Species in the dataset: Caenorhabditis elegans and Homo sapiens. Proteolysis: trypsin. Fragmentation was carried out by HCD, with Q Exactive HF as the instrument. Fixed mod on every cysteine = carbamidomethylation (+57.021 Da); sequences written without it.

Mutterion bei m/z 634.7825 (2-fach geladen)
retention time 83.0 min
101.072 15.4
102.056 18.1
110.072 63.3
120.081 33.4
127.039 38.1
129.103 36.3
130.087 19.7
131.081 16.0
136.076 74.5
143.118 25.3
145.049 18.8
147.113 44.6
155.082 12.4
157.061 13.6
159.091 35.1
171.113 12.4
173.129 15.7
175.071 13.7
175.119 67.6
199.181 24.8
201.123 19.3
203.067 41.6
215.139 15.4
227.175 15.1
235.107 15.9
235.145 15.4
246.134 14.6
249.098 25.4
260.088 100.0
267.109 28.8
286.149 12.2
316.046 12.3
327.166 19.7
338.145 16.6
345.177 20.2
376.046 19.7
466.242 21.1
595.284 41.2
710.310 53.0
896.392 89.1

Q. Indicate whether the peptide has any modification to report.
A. Yes, report deamidation on N2.

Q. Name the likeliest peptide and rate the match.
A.
  SN[+0.9840]GLWDEYQR (98%)

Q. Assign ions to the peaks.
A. 101.072 -> immonium Q, 102.056 -> immonium E, 136.076 -> immonium Y, 143.118 -> int. GL-CO, 159.091 -> immonium W, 171.113 -> int. GL, 175.071 -> a2, 175.119 -> y1, 203.067 -> b2, 260.088 -> b3, 286.149 -> y2-NH3, 466.242 -> y3, 595.284 -> y4, 710.310 -> y5, 896.392 -> y6

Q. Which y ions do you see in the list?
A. y1, y3, y4, y5 and y6.

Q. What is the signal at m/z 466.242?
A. m/z 466.242 is identified as y3, representing the last 3 residues (YQR), charge 1+.